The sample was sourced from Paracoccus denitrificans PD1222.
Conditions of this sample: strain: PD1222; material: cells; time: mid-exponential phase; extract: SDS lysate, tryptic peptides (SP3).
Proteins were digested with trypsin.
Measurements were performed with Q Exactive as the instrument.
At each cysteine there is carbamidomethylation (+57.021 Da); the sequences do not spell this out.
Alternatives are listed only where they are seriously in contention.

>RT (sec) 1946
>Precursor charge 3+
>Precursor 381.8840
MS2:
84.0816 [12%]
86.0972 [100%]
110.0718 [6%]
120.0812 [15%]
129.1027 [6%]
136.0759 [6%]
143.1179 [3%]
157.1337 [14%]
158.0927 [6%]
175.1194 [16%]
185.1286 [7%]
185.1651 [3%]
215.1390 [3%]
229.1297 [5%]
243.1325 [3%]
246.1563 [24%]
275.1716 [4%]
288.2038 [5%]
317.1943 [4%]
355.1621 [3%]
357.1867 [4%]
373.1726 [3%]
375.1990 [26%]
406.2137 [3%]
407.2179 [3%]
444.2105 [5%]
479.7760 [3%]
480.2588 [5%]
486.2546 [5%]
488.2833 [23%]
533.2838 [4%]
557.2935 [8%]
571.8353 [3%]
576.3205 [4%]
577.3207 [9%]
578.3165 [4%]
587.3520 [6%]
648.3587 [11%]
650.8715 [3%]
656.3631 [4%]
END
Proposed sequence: DKEIAVIEAR
Confidence: confident, 99%
Not ruled out: none
Calculated mass: 1142.6295 Da; Precursor mass error: +0.6 ppm; Explained intensity: 72%; Bond coverage: 7 of 9; Protein: Band 7 protein (Pden_4673, A1BB40); Position in protein: 361-370; Organism: Paracoccus denitrificans; Order not fixed by the main ion series: D1-E3
Peaks accounted for: 86.0972 [Imm-L/I], 375.1990 [y3], 246.1563 [y2], 488.2833 [y4], 175.1194 [y1], 157.1337 [IA-CO internal], 84.0816 [Imm-K-NH3], 557.2935 [b5], 185.1286 [IA internal], 587.3520 [y5], 158.0927 [y1-NH3], 486.2546 [b4], 229.1297 [y2-NH3], 656.3631 [b6], 357.1867 [y3-H2O], 373.1726 [b3], 215.1390 [EI-CO internal], 355.1621 [b3-H2O], 243.1325 [EI internal]